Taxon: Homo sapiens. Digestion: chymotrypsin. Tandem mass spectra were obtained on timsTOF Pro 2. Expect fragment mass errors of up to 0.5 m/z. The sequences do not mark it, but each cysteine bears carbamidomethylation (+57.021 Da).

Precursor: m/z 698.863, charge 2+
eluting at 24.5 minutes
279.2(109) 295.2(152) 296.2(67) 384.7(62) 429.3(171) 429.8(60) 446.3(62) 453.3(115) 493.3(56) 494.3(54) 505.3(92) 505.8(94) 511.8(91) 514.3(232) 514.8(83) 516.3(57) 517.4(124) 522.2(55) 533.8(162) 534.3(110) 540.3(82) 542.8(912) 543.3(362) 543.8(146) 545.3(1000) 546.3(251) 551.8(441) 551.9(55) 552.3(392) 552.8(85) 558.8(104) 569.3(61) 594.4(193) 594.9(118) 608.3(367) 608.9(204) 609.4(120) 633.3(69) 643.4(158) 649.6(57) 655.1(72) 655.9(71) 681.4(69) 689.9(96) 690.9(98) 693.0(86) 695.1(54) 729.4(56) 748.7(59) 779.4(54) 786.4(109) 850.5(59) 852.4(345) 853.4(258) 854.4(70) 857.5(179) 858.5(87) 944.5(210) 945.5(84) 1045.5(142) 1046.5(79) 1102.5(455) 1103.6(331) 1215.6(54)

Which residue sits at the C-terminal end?
It is tyrosine (Y).

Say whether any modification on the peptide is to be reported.
No modification to report.

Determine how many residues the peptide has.
14 residues long.

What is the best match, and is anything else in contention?
FRAAVPSGASTGIY
Posterior probability: 0.99

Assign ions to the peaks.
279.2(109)[unassigned] 295.2(152)[y2] 296.2(67)[unassigned] 384.7(62)[unassigned] 429.3(171)[b4-NH3] 429.8(60)[unassigned] 446.3(62)[b4] 453.3(115)[y4] 493.3(56)[unassigned] 494.3(54)[unassigned] 505.3(92)[unassigned] 505.8(94)[unassigned] 511.8(91)[unassigned] 514.3(232)[unassigned] 514.8(83)[unassigned] 516.3(57)[unassigned] 517.4(124)[a5] 522.2(55)[y5-H2O] 533.8(162)[unassigned] 534.3(110)[unassigned] 540.3(82)[y5] 542.8(912)[unassigned] 543.3(362)[unassigned] 543.8(146)[unassigned] 545.3(1000)[b5] 546.3(251)[b5 M+1] 551.8(441)[b12^2+] 551.9(55)[unassigned] 552.3(392)[unassigned] 552.8(85)[unassigned] 558.8(104)[unassigned] 569.3(61)[unassigned] 594.4(193)[unassigned] 594.9(118)[unassigned] 608.3(367)[b13^2+] 608.9(204)[unassigned] 609.4(120)[unassigned] 633.3(69)[unassigned] 643.4(158)[unassigned] 649.6(57)[unassigned] 655.1(72)[unassigned] 655.9(71)[unassigned] 681.4(69)[unassigned] 689.9(96)[prec-H2O^2+] 690.9(98)[unassigned] 693.0(86)[unassigned] 695.1(54)[unassigned] 729.4(56)[b7] 748.7(59)[unassigned] 779.4(54)[unassigned] 786.4(109)[b8] 850.5(59)[unassigned] 852.4(345)[y9] 853.4(258)[unassigned] 854.4(70)[unassigned] 857.5(179)[b9] 858.5(87)[b9 M+1] 944.5(210)[b10] 945.5(84)[b10 M+1] 1045.5(142)[b11] 1046.5(79)[b11 M+1] 1102.5(455)[b12] 1103.6(331)[b12 M+1] 1215.6(54)[b13]

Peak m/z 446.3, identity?
The peak at m/z 446.3 belongs to b4, i.e. the first 4 residues (FRAA), charge 1+.

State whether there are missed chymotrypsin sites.
Number missed: 1, directly after F1.

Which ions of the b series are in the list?
b4, b5, b7, b8, b9, b10, b11, b12 and b13.